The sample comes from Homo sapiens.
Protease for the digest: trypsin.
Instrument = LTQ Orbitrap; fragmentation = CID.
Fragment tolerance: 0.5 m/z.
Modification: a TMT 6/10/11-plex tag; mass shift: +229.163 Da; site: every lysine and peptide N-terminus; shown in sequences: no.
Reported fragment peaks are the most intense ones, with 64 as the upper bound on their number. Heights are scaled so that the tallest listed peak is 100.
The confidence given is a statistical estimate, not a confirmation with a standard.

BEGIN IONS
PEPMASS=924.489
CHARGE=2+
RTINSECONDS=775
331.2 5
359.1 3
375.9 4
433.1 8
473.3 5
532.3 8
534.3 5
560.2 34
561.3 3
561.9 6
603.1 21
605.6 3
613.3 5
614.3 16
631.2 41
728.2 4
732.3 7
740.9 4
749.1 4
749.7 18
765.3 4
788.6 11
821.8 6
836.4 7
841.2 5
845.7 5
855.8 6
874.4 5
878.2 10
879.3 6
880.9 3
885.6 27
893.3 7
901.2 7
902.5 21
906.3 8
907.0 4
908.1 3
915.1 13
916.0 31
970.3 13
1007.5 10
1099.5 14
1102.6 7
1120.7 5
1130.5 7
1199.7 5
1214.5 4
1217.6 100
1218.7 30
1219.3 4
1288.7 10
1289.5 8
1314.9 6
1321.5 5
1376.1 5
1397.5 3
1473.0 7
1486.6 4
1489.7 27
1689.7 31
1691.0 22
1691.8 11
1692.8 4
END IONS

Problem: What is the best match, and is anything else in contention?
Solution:
  ENSAPLEENTTGK (very high)

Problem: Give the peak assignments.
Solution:
* 1217.6 = y9
* 631.2 = b4
* 560.2 = b3
* 1218.7 = y9 M+1
* 1489.7 = y12
* 603.1 = a4
* 614.3 = b4-NH3
* 1099.5 = b8
* 970.3 = b7
* 915.1 = precursor-H2O(2+)
* 1007.5 = y7
* 878.2 = y6
* 1288.7 = y10
* 433.1 = y2
* 532.3 = a3
* 1289.5 = y10 M+1
* 732.3 = y5-NH3
* 1102.6 = y8-H2O
* 879.3 = y6 M+1
* 331.2 = a1
* 473.3 = b2
* 841.2 = b6
* 613.3 = b4-H2O
* 1199.7 = y9-H2O
* 534.3 = y3
* 1120.7 = y8
* 728.2 = b5
* 561.3 = b3 M+1
* 1397.5 = b11-H2O

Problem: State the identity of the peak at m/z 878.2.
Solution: Identity of m/z 878.2: y6 - the last 6 residues (ENTTGK), charge 1+.